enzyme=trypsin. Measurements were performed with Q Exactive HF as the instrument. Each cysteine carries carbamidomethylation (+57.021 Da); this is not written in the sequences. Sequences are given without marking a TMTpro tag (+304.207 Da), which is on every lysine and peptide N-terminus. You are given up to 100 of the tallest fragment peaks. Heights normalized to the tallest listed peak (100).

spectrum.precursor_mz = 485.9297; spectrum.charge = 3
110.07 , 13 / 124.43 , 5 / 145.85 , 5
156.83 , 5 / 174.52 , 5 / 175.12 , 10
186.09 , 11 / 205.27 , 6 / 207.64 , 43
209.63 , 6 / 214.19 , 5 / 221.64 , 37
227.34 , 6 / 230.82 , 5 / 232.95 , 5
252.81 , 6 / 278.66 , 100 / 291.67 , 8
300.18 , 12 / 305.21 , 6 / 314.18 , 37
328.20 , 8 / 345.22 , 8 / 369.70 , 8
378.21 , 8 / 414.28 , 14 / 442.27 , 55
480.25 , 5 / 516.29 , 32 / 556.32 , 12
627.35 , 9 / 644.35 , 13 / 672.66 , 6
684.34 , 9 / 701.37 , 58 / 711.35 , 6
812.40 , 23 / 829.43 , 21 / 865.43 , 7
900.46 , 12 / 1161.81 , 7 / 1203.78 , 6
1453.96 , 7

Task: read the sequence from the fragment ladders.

Neutral mass 1454.767 Da (precursor m/z 485.9297, 3+).

y-ion series, C-terminus onward, starting at 19.018 (water plus a proton):
y1 175.12: +156.10 = R
y3 345.22: +170.10 = a gap that may be A + V, or G + L/I (this step gives no order)
y5 516.29: +171.07 = a gap that may be G + N (this step gives no order)
y6 644.35: +128.06 = Q
y7 701.37: +57.02 = G
y8 829.43: +128.06 = Q
y9 900.46: +71.03 = A
Step from the final y ion to the whole peptide (MH+): 555.31 = a gap that may be H + N, after taking off the terminal +304.21 (this step gives no order)

From the N-terminus, the b series, with one proton (1.007) as its origin:
b1 442.27: +441.26 = H with the terminal +304.21
b2 556.32: +114.05 = N
b3 627.35: +71.03 = A

That gives HNAQGQ(171.07 Da)(170.10 Da)R; these steps do not settle the rest.

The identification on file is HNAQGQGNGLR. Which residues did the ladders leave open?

171.07 Da is GN, whose residues add up to 171.064.
170.10 Da is GL, whose residues add up to 170.106.
Calculated mass 1454.766 Da; observed 1454.767 Da.

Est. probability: 99%
Ion assignments: 175.12 [y1], 345.22 [y3], 516.29 [y5], 644.35 [y6], 701.37 [y7], 829.43 [y8], 900.46 [y9], 442.27 [b1], 221.64 [b1^2], 556.32 [b2], 278.66 [b2^2], 627.35 [b3], 314.18 [b3^2], 378.21 [b4^2], 328.20 [y3-NH3], 684.34 [y7-NH3], 812.40 [y8-NH3], 369.70 [b4-NH3^2], 414.28 [a1], 480.25 [p-NH3^3], 186.09 [internal-NA], 110.07 [imm(H)], 305.21 [intact tag]